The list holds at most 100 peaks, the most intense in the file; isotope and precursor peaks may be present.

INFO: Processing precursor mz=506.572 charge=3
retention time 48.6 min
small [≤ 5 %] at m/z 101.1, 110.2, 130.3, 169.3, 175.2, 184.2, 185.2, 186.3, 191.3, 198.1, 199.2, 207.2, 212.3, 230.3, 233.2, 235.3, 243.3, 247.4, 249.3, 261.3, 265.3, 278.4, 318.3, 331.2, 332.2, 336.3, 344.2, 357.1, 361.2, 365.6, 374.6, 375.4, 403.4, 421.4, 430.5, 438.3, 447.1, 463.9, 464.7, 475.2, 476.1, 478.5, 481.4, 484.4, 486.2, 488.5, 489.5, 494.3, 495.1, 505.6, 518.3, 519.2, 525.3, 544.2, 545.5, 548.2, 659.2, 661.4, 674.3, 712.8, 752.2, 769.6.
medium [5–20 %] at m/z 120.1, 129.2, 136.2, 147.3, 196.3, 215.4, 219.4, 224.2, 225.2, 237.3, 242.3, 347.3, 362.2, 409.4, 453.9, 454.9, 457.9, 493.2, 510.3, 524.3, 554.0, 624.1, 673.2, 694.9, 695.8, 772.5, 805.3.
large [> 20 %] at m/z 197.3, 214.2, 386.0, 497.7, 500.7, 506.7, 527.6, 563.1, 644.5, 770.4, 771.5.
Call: GATYAFTGSHYWR as its M+1 isotope 0.90; alternatively NRDSTSSPGWGTPR 0.05
Different peptides fit this precursor.
Modifications: none
Molecular formula: C71H93N19O19
Share of listed intensity explained: 33%
Observed mass: 1516.694 Da (M+1 peak)
Ion assignments for the first candidate:
361.2: y2
524.3: y3
661.4: y4
805.3: y6
453.9: y7(2+)
527.6: y8(2+)
563.1: y9(2+)
644.5: y10(2+)
694.9: y11(2+)
129.2: b2
197.3: b4(2+)
497.7: b10(2+)
554.0: y9-18(2+)
500.7: precursor-18(3+)
120.1: Imm-F
136.2: Imm-Y

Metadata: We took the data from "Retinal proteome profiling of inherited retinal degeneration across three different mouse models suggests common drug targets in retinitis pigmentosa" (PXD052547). Sample: Mus musculus. Sample conditions: material: retina; genotype: RhoP23H/WT heterozygous; health: retinitis pigmentosa model (autosomal dominant). The enzyme used for digestion was trypsin. Fragmentation was carried out by HCD, with Orbitrap Fusion Lumos as the instrument. MS2 resolution: low (0.5 m/z tolerance).